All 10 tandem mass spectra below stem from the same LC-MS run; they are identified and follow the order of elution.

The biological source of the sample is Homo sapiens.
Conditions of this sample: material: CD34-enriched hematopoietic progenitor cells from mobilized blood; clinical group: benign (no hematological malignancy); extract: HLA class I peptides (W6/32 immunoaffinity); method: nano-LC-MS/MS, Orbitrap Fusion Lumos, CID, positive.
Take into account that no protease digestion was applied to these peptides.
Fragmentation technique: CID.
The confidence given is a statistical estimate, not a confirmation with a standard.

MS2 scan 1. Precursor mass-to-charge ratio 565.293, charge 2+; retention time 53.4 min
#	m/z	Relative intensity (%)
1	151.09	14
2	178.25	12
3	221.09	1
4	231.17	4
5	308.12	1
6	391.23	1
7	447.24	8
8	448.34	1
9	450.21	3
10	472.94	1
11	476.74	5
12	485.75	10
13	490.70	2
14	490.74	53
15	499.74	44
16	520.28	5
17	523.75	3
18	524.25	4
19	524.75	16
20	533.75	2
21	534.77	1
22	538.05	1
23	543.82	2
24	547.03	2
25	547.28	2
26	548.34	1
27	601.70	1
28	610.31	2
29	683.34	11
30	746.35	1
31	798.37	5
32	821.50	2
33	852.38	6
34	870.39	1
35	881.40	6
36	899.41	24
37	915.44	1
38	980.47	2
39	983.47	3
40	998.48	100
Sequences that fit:
1. KVYEYDTVI 99%
Theoretical neutral mass: 1128.5703 Da
Cleavages seen: 6 of 8
From protein: E3 ubiquitin-protein ligase COP1 (COP1, Q8NHY2)
Location: 446-454
Protein's organism: Homo sapiens
Order not fixed by the main ion series: K1-Y3
Fragment matches:
b8	998.48
b8-H2O²⁺	490.74
b8²⁺	499.74
b7	899.41
b5	683.34
y4	447.24
b7-H2O	881.40
b4	520.28
b6	798.37
y2	231.17
y8-H2O	983.47
b7²⁺	450.21
y5	610.31
b8-H2O	980.47
b3	391.23

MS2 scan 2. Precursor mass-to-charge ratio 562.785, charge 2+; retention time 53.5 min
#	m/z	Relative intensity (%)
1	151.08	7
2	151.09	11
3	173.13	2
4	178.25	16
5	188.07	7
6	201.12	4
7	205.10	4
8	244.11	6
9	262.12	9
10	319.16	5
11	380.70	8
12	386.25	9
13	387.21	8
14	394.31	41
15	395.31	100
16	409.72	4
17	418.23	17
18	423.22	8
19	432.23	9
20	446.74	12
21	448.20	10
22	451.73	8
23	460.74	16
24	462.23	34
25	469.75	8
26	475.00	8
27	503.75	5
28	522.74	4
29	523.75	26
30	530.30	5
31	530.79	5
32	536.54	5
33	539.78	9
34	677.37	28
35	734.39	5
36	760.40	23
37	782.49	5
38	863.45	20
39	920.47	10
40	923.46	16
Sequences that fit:
1. RTKSGFWGW 99%
Theoretical neutral mass: 1123.5563 Da
Cleavages seen: 5 of 8
From protein: Ankyrin repeat domain-containing protein 13A (ANKRD13A, Q8IZ07)
Location: 245-253
Protein's organism: Homo sapiens
Order not fixed by the main ion series: R1-K3, S4-G5
Fragment matches:
b6	677.37
b7	863.45
b8²⁺	460.74
b8	920.47
y3	448.20
b7²⁺	432.23
b3	386.25
y2	262.12
b8-H2O²⁺	451.73
b7-H2O²⁺	423.22
y2-H2O	244.11
b5	530.30
y1	205.10

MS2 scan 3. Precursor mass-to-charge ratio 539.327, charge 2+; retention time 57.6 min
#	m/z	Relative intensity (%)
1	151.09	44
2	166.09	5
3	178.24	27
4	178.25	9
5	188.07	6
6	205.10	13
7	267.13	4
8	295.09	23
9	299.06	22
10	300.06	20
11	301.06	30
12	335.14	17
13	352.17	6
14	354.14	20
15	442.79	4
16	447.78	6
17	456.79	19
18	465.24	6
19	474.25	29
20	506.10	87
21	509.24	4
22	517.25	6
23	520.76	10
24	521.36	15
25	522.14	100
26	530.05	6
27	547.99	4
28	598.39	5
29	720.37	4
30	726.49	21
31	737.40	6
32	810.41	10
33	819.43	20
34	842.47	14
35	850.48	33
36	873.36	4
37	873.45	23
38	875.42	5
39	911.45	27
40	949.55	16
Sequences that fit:
1. KVLGTVKWF 99%
Theoretical neutral mass: 1076.6383 Da
Cleavages seen: 6 of 8
Order not fixed by the main ion series: G4-V6
Fragment matches:
y7	850.48
b7	726.49
b8²⁺	456.79
y8	949.55
b8-H2O²⁺	447.78
y2	352.17
y6	737.40
y1	166.09
b6	598.39
y6-NH3	720.37

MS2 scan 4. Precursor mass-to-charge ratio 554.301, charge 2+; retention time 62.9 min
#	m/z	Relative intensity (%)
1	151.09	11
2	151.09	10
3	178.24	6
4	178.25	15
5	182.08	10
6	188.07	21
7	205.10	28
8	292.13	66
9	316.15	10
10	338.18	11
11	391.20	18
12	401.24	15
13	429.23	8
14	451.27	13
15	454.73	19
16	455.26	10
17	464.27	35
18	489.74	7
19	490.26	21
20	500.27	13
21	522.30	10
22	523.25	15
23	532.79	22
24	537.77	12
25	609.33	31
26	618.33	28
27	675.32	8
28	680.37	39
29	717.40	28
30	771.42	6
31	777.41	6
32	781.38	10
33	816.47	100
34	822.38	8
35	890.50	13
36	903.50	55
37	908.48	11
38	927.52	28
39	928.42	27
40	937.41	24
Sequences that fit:
1. RIQGYVVSW 99%
Theoretical neutral mass: 1106.5873 Da
Cleavages seen: 4 of 8
From protein: Granulocyte colony-stimulating factor receptor (CSF3R, Q99062)
Location: 367-375
Protein's organism: Homo sapiens
Order not fixed by the main ion series: R1-Y5
Fragment matches:
b7	816.47
y2	292.13
b8	903.50
b6	717.40
b5	618.33
y1	205.10
y4	490.26
y3	391.20
Probably mixed in: ATDFKFAM[Oxidation]Y/2 at m/z 555.25, with y1 182.08, y5 675.32, b7 781.38, y6 822.38, b8 928.42, y7 937.41

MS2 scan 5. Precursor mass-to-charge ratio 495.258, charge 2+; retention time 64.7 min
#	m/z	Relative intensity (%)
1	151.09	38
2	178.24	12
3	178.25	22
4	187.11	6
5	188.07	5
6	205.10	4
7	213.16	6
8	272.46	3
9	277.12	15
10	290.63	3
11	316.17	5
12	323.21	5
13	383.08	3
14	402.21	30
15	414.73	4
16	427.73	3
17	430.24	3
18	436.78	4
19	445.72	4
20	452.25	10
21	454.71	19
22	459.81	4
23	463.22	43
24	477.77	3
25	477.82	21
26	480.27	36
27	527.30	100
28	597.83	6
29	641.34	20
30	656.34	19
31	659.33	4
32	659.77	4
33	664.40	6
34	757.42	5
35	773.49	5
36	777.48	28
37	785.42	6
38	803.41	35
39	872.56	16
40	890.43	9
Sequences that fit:
1. VSFEPPKW 99%
Theoretical neutral mass: 988.5018 Da
Cleavages seen: 6 of 7
From protein: 2'-5'-oligoadenylate synthase 2 (OAS2, P29728)
Location: 452-459
Protein's organism: Homo sapiens
Order not fixed by the main ion series: P6-K7
Fragment matches:
y4	527.30
b4	463.22
y6	803.41
y6²⁺	402.21
y5	656.34
internal FE	277.12
y7	890.43
b2	187.11
b7	785.42
internal PPK	323.21
b3-H2O	316.17
y7²⁺	445.72
y1	205.10
y3	430.24

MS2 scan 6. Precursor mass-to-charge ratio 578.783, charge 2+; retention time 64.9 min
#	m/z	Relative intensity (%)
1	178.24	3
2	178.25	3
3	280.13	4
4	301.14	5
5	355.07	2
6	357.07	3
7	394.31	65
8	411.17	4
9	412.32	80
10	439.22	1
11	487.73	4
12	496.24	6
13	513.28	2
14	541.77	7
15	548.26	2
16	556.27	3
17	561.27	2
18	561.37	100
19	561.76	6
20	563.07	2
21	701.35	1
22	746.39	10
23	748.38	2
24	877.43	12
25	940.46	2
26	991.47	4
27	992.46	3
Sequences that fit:
1. RTFNNIMNF 90%
Theoretical neutral mass: 1155.5495 Da
Cleavages seen: 3 of 8
From protein: Citron Rho-interacting kinase (CIT, O14578)
Location: 310-318
Protein's organism: Homo sapiens
Order not fixed by the main ion series: R1-I6
Fragment matches:
b7	877.43
b6	746.39
b8²⁺	496.24
b8-NH3²⁺	487.73
y2	280.13
y3	411.17
b8	991.47
b7²⁺	439.22

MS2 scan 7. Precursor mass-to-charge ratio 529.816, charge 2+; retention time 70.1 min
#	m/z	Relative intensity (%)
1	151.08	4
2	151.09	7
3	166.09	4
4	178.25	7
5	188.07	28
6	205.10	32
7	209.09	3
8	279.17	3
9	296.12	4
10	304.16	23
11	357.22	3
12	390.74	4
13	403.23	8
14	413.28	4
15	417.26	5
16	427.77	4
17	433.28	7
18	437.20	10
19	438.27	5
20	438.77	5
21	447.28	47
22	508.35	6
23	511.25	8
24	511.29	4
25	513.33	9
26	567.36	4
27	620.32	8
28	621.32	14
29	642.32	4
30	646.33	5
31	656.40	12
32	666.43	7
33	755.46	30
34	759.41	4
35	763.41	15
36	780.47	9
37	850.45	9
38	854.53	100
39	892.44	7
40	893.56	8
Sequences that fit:
1. ATIKEIVVW 90%
Theoretical neutral mass: 1057.6172 Da
Cleavages seen: 3 of 8
From protein: Fidgetin-like protein 1 (FIGNL1, Q6PIW4)
Location: 411-419
Protein's organism: Homo sapiens
Order not fixed by the main ion series: A1-I6
Fragment matches:
b8	854.53
y1	205.10
b7	755.46
y2	304.16
b6	656.40
y3	403.23
b8²⁺	427.77
Probably mixed in: ISRPIVNLF/2 at m/z 529.82, with y1 166.09, y2 279.17, b3 357.22, b5 567.36, b6 666.43, b7 780.47, b8 893.56

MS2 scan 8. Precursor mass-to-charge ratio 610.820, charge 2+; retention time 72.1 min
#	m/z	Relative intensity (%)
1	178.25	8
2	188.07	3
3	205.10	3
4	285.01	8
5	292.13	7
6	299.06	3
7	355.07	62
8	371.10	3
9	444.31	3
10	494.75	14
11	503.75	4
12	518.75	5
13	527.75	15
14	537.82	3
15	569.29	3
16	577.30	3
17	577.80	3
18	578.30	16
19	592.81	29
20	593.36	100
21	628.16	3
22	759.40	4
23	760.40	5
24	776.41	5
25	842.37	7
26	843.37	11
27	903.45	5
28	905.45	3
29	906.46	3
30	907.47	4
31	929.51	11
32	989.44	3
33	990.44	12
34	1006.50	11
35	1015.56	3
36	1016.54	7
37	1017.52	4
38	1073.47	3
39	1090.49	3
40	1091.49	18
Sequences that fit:
1. ITTEGKLWSW 99%
Theoretical neutral mass: 1219.6237 Da
Cleavages seen: 5 of 9
From protein: Protein RCC2 (RCC2, Q9P258)
Location: 165-174
Protein's organism: Homo sapiens
Order not fixed by the main ion series: I1-T2, G5-W8
Fragment matches:
y8-H2O²⁺	494.75
y8	1006.50
b8	929.51
b9	1016.54
y2	292.13
y6	776.41
y8²⁺	503.75
y7 13C	906.46
y7	905.45
y1	205.10

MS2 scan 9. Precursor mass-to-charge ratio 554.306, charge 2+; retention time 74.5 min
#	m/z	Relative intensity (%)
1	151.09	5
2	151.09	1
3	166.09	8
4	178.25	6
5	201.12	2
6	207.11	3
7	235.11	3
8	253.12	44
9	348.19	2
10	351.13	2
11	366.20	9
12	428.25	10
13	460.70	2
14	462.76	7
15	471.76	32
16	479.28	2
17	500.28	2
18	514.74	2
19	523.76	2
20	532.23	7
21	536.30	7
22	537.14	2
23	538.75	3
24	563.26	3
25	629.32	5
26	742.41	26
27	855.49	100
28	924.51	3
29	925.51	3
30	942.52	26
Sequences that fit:
1. RTIEEIISF 99%
Theoretical neutral mass: 1106.5972 Da
Cleavages seen: 5 of 8
From protein: Volume-regulated anion channel subunit LRRC8D (LRRC8D, Q7L1W4)
Location: 671-679
Protein's organism: Homo sapiens
Order not fixed by the main ion series: R1-E4
Fragment matches:
b7	855.49
y2	253.12
b8²⁺	471.76
b8	942.52
b6	742.41
b7²⁺	428.25
y3	366.20
y1	166.09
b8-H2O²⁺	462.76
b5	629.32
b8-H2O 13C	925.51
y2-H2O	235.11
b8-H2O	924.51
b4	500.28
internal IS	201.12
y3-H2O	348.19
y4	479.28

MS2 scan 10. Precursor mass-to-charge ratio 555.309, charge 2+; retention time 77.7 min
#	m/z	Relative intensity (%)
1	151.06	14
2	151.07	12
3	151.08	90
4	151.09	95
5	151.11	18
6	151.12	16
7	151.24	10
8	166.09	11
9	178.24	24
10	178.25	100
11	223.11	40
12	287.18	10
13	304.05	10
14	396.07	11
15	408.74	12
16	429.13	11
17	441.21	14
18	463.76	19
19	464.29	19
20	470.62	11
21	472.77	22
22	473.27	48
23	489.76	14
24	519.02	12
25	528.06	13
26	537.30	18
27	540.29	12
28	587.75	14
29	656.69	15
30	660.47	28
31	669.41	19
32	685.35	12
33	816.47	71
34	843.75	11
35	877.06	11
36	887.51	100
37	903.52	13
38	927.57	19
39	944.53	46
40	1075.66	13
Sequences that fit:
1. RLAAGSLFAGF 90%
Theoretical neutral mass: 1108.6029 Da
Cleavages seen: 4 of 10
From protein: NADH-ubiquinone oxidoreductase chain 5 (MT-ND5, P03915)
Location: 456-466
Protein's organism: Homo sapiens
Order not fixed by the main ion series: R1-L7
Fragment matches:
b9	887.51
b8	816.47
b10	944.53
y2	223.11
b10²⁺	472.77
b10-H2O²⁺	463.76
b7	669.41
y4	441.21
b8²⁺	408.74
y1	166.09